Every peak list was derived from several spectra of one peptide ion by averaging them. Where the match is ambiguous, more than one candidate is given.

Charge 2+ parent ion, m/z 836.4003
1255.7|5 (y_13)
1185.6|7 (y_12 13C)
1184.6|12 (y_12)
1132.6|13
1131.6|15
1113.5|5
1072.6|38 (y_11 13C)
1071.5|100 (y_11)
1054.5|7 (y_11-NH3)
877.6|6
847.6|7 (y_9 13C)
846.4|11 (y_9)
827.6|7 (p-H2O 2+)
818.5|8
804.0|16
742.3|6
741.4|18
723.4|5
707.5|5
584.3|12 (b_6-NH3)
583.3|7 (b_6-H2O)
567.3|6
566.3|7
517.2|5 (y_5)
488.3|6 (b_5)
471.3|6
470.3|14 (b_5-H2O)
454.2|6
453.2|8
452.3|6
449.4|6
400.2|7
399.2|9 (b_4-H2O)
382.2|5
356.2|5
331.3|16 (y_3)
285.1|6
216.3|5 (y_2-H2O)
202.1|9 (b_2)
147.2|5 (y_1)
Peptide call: NSNTALPQGGSQGEPSK
Confidence: high
Modifications: none
Molecular formula: C67H110N22O28
Monoisotopic mass: 1670.7860 Da
Residues the ladder does not order: N1-S2, N3-T4, P7-Q8, G9-Q12, G13-E14, P15-S16

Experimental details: The sample was obtained from Zea mays. The technique used to fragment the peptides was HCD. Fragments were measured at unit resolution, so match them within 0.5 m/z.